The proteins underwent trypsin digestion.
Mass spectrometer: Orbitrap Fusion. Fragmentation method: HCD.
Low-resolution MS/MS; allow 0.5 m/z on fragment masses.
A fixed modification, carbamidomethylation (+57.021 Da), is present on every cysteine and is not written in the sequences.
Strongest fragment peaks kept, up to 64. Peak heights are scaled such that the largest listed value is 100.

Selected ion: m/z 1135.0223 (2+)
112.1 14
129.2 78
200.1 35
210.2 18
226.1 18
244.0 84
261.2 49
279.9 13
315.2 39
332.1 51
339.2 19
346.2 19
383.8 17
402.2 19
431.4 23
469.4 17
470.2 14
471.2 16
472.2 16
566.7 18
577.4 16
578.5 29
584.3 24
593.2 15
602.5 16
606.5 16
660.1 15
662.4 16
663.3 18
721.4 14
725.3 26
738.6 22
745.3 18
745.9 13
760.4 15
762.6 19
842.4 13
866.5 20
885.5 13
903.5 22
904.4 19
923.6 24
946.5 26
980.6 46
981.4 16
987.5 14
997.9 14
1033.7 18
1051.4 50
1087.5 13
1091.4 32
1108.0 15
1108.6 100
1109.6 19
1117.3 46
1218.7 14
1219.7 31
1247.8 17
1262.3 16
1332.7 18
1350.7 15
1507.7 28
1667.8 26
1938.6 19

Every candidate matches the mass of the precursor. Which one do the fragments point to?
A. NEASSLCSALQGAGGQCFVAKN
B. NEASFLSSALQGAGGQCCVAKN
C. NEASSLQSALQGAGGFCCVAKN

Candidate A: NEASSLCSALQGAGGQCFVAKN.

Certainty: almost certain, 99%
Labelled peaks:
y2	261.2
y3	332.1
y4	431.4
y5	578.5
y6	738.6
y7	866.5
y8	923.6
y9	980.6
y10	1051.4
y11	1108.6
y15	1507.7
y16	1667.8
b2	244.0
b3	315.2
b4	402.2
b6	602.5
b10	1033.7
b12	1218.7
y6-NH3	721.4
y12-NH3	1219.7
y13-NH3	1332.7
b2-H2O	226.1
b5-H2O	471.2
b6-H2O	584.3
b7-NH3	745.3
b9-NH3	903.5
y9 isotope	981.4
y11 isotope	1109.6